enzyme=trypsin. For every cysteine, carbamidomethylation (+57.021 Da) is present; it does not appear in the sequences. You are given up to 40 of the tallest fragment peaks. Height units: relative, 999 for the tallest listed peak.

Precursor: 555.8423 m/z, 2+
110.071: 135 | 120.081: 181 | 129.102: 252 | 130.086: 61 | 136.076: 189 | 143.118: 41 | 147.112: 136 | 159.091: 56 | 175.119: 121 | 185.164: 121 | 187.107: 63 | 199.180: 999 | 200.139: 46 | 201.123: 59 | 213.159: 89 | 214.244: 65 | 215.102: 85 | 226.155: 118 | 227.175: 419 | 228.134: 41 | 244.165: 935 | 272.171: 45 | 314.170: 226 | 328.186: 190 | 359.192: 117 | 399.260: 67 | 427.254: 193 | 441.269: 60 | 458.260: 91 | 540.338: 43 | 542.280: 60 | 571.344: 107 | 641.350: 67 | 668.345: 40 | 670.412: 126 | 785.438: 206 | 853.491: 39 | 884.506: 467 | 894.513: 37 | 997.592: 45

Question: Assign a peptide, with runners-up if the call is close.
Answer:
* IIVDVLVDPK, 99%

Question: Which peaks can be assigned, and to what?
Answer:
199.18 a2+
244.17 y2+
884.51 y8+
227.18 b2+
129.10 y1-H2O+
314.17 VDV internal
785.44 y7+
427.25 IVDV internal
328.19 IVD internal
147.11 y1+
670.41 y6+
185.16 IV-CO internal
226.16 y2-H2O+
359.19 y3+
571.34 y5+
458.26 y4+
213.16 IV internal
215.10 VD internal
187.11 VD-CO internal
130.09 y1-NH3+
441.27 b4+
997.59 y9+
540.34 b5+

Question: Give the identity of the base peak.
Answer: m/z 199.180 is due to a2+, that is, the first 2 residues (II), charge 1+, minus CO.

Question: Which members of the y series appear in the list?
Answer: y1, y2, y3, y4, y5, y6, y7, y8 and y9.

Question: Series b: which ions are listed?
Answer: b2, b4 and b5.